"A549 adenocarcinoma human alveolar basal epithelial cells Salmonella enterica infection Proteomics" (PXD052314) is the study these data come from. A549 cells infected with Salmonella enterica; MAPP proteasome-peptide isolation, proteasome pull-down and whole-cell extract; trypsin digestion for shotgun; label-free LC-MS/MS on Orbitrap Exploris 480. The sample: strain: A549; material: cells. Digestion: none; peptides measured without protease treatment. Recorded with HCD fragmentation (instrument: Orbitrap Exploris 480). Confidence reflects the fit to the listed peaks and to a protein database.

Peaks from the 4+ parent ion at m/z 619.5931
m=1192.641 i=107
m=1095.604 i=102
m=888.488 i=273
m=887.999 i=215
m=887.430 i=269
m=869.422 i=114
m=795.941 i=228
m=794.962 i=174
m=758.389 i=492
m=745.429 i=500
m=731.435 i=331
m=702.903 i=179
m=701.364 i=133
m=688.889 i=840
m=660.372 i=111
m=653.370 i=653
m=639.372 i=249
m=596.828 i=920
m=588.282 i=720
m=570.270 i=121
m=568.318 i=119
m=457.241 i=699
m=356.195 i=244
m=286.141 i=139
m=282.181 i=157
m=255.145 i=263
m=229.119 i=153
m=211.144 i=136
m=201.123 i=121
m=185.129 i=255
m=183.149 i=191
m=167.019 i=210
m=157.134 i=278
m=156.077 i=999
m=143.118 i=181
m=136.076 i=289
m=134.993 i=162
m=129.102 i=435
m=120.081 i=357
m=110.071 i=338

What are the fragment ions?
y1 (156.077) | y2 (255.145) | y3 (356.195) | y4 (457.241) | y5 (588.282) | y6 (701.364) | y7 (758.389) | y8 (887.430) | b2 (185.129) | b3 (282.181) | b12++ (660.372) | b13++ (688.889) | b14++ (745.429) | b15++ (794.962) | b17++ (887.999) | y5-H2O (570.270) | y8-H2O (869.422) | a2 (157.134) | PL-CO internal (183.149) | TV internal (201.123) | PL internal (211.144) | VE internal (229.119) | VEG internal (286.141) | immonium H (110.071) | immonium F (120.081)

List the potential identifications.
LAPLAKVIHDNFGIVEGLMTTVH (prob. 99%)